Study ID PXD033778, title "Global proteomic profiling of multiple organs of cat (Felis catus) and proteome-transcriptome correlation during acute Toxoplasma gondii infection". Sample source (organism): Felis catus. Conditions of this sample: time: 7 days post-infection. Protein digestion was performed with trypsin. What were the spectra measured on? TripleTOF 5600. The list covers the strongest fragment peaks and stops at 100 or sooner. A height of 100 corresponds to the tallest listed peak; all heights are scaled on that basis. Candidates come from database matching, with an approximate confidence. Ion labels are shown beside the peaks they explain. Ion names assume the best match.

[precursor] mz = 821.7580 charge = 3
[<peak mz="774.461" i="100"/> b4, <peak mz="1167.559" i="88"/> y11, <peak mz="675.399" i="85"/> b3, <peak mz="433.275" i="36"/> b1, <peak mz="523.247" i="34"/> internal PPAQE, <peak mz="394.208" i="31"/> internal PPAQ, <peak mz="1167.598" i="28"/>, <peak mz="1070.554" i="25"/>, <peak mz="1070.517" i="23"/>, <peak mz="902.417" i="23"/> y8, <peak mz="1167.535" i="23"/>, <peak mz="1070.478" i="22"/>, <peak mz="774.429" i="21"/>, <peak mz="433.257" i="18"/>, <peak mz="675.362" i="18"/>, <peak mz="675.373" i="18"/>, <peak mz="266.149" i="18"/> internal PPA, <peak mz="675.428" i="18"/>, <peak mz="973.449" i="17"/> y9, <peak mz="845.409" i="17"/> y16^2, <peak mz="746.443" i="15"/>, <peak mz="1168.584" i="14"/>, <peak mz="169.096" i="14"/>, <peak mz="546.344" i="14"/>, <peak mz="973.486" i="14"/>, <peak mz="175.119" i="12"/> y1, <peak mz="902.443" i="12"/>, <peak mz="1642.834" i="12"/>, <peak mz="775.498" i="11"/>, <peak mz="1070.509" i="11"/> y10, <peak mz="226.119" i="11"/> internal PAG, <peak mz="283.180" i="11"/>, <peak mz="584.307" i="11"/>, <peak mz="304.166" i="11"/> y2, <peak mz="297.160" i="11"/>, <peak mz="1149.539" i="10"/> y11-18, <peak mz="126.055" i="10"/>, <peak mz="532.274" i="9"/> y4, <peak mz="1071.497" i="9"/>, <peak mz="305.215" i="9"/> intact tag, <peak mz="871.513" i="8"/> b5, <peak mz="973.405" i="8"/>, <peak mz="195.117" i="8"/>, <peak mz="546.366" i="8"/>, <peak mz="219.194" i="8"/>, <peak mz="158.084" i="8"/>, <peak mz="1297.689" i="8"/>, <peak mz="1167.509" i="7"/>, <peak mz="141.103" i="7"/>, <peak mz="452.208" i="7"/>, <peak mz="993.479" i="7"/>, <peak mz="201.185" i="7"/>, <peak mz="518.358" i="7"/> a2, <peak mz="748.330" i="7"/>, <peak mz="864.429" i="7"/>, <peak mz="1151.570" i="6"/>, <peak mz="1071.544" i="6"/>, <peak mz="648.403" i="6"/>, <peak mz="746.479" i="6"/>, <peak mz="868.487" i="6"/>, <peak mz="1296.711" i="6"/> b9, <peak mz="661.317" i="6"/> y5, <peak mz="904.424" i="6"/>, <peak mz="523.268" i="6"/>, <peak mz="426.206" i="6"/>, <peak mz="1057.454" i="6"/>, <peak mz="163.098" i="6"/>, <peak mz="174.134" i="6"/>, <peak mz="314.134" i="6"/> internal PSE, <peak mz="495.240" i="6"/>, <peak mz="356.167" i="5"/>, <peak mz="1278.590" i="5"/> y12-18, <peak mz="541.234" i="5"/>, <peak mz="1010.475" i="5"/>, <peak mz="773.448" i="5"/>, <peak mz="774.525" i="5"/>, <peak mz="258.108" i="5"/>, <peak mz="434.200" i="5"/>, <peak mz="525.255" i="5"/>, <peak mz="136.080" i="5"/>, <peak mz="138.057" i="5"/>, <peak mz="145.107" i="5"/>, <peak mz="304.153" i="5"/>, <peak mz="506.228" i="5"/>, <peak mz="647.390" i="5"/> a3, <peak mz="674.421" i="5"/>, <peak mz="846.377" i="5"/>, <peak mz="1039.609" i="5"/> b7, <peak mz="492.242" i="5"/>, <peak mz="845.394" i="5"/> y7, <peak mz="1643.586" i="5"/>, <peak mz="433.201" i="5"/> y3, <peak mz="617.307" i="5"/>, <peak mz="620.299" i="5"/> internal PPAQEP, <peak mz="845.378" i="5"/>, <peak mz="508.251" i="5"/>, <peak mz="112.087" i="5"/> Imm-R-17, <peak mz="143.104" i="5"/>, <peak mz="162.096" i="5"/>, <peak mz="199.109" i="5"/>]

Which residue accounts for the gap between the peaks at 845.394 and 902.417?
The gap comes to 57.023. The residue that fits is glycine (G), residue mass 57.021.

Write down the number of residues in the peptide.
Number of residues: 20.

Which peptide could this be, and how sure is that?
[+304.2054]-QIEVPPAQEPPAGPSEVEER (99%)

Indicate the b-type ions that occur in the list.
b1, b3, b4, b5, b7 and b9.

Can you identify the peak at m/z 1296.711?
The ion b9 accounts for m/z 1296.711: the first 9 residues (QIEVPPAQE), charge 1+.

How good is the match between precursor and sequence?
Calculation gives m/z 821.7605, hence an error of -3.0 ppm.

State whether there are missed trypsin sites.
It has none.